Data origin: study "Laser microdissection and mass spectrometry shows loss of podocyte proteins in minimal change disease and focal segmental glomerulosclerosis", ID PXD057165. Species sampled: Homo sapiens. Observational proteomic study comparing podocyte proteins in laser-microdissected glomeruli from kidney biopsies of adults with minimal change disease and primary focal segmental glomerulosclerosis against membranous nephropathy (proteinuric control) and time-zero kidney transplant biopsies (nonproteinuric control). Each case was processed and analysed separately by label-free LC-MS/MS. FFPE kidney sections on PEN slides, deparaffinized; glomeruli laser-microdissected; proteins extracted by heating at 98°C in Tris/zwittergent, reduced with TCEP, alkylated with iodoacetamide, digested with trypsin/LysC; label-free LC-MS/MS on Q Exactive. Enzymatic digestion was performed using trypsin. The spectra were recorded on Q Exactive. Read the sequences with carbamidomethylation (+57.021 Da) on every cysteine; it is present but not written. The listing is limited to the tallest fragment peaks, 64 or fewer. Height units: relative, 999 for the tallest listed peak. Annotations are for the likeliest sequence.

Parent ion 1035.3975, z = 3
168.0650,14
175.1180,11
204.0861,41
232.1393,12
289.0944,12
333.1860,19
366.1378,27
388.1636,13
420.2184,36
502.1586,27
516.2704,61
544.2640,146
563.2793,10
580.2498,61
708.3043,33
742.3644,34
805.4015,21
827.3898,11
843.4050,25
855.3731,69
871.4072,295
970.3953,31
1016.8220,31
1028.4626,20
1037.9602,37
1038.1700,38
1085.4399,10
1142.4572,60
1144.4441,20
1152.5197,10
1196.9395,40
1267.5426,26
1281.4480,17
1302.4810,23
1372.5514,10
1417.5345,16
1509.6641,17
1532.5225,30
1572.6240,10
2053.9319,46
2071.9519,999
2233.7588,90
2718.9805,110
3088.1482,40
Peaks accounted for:
b7	871.4072
b4	544.2640
y19	2233.7588
y7	855.3731
y5	580.2498
a4	516.2704
y10	1142.4572
y4	420.2184
b6	742.3644
y6	708.3043
y8	970.3953
y13	1532.5225
int(PCED)	502.1586
a7	843.4050
y11	1302.4810
y3	333.1860
int(QCV)	388.1636
y2	232.1393
y1	175.1180
b11	1372.5514
y9	1085.4399
b13	1572.6240
Shortlist:
1. RQCVPTEPCEDAEDDCGN(deam)DFQCSTGR (98%)
Chemical formula: C119H182N38O52S4; Calculated monoisotopic mass: 3103.1648 Da; Explained intensity: 41%; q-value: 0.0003; From protein: Complement component C9 (C9, P02748); Location: 86-111; Observed mass: 3103.171 Da; Stretches of unproven order: R1-V4, P5-T6, P8-D11, A12-E13